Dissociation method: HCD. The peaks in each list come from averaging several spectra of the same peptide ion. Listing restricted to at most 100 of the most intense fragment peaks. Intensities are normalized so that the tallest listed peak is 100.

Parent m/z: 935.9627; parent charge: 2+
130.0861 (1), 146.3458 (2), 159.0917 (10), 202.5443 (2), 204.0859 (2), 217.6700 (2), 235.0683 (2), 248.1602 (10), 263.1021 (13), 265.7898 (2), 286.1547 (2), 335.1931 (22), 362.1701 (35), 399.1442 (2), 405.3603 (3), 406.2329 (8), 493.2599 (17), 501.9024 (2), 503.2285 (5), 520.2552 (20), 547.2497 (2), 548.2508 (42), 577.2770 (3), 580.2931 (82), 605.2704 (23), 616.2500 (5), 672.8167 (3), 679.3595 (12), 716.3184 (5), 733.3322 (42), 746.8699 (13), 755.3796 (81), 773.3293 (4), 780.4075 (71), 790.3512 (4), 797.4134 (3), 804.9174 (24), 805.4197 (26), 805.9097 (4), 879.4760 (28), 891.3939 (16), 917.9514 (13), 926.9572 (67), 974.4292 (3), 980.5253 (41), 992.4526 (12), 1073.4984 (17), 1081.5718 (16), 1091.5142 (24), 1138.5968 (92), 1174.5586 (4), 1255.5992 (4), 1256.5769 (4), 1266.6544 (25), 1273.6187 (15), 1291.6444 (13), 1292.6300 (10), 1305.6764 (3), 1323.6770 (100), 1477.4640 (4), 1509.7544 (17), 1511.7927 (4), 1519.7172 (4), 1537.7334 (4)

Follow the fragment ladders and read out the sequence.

Precursor (2+) at m/z 935.9627: neutral mass 1869.911 Da.

With water plus a proton (19.018) as the starting point, the y ladder from the C-terminus reads:
y2 248.1602: +229.1424 = a gap that could be K + T
y3 335.1931: +87.0329 = S
y4 406.2329: +71.0398 = A
y5 493.2599: +87.0270 = S
y6 580.2931: +87.0332 = S
y7 679.3595: +99.0664 = V
y8 780.4075: +101.0480 = T
y9 879.4760: +99.0685 = V
y10 980.5253: +101.0493 = T
y11 1081.5718: +101.0465 = T
y12 1138.5968: +57.0250 = G
y13 1266.6544: +128.0576 = Q
y14 1323.6770: +57.0226 = G
y15 1509.7544: +186.0774 = W
From the last y ion to the intact peptide (MH+): 361.16 = a stretch that the mass alone does not identify

b ladder (N-terminus first), start = proton (1.007):
b2 263.1021: +262.0948 = a gap that could be D + F, or M + M
b3 362.1701: +99.0680 = V
b4 548.2508: +186.0807 = W
b5 605.2704: +57.0196 = G
b6 733.3322: +128.0618 = Q
b7 790.3512: +57.0190 = G
b8 891.3939: +101.0427 = T
b9 992.4526: +101.0587 = T
b10 1091.5142: +99.0616 = V
b12 1291.6444: +200.1302 = a gap that could be L/I + S, or T + V

Reading, N- to C-terminus: [gap 262.0948]VWGQGTTVTVSSAS[gap 229.1424] (unresolved stretches are given as masses).

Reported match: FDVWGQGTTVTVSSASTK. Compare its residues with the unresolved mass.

262.0948 = FD (calculated 262.095)
229.1424 = TK (calculated 229.143)
The peptide's calculated mass is 1869.911 Da.

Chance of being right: 0.99
Fragment assignments:
248.16 → y2
335.19 → y3
406.23 → y4
493.26 → y5
580.29 → y6
679.36 → y7
780.41 → y8
879.48 → y9
980.53 → y10
1081.57 → y11
1138.60 → y12
1266.65 → y13
1323.68 → y14
1509.75 → y15
755.38 → y15^2
804.92 → y16^2
263.10 → b2
362.17 → b3
548.25 → b4
605.27 → b5
733.33 → b6
790.35 → b7
891.39 → b8
992.45 → b9
1091.51 → b10
1291.64 → b12
130.09 → y1-17
1305.68 → y14-18
746.87 → y15-17^2
773.33 → b7-17
974.43 → b9-18
1073.50 → b10-18
1174.56 → b11-18
1273.62 → b12-18
1519.72 → b15-17
520.26 → a4
577.28 → a5
926.96 → p-18^2
286.15 → int. VW
159.09 → imm(W)
805.42 → y16^2 isotope
805.91 → y16^2 2nd isotope
1292.63 → b12 isotope